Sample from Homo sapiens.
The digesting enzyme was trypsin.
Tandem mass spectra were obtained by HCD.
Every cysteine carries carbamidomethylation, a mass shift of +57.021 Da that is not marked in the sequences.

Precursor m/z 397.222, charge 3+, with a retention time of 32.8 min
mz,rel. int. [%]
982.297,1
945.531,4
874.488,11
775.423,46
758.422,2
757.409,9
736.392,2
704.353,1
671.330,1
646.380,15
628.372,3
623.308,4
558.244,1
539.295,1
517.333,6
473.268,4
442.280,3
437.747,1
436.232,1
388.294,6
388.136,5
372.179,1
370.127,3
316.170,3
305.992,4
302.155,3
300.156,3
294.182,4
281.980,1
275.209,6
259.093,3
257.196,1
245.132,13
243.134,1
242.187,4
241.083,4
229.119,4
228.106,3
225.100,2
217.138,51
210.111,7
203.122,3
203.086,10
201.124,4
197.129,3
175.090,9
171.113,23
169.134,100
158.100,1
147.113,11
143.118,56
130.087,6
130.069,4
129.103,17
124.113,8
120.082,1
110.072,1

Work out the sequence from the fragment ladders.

The neutral mass calculated from the precursor m/z 397.222 and charge 3+ is 1188.644 Da.

The y ions, taken from the C-terminus, build up from water plus a proton (19.018):
y1 147.113: +128.095 = K
y2 275.209: +128.096 = K
y3 388.294: +113.085 = L/I
y4 517.333: +129.039 = E
y5 646.380: +129.047 = E
y6 775.423: +129.043 = E
y7 874.488: +99.065 = V
y8 945.531: +71.043 = A
How far from the last y ion to MH+? 244.12 = maybe F + P, or L/I + M; order not shown

b series from the N-terminal end, starting value H+ (1.007):
b2 245.132: +244.125 = maybe F + P, or L/I + M; order not shown
b3 316.170: +71.038 = A

The steps fix [244.125 Da]AVEEELKK, where a mass stands for residues that they leave open. Any L could be I.

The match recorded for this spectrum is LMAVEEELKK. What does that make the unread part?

- LM: calculated 244.125, observed 244.125
Total: 1188.642 Da calculated, 1188.644 Da from the precursor.

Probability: 0.99
What each peak is: y1-H2O 129.103 | y1-NH3 130.087 | y1 147.113 | a2 217.138 | b2 245.132 | y2-H2O 257.196 | y2 275.209 | int. AVE 300.156 | int. MAV 302.155 | b3 316.170 | int. EEE-H2O 370.127 | int. EEL 372.179 | int. EEE 388.136 | y3 388.294 | y7²⁺ 437.747 | y8²⁺ 473.268 | y4 517.333 | y5-H2O 628.372 | y5 646.380 | y6-H2O 757.409 | y6 775.423 | y7 874.488 | y8 945.531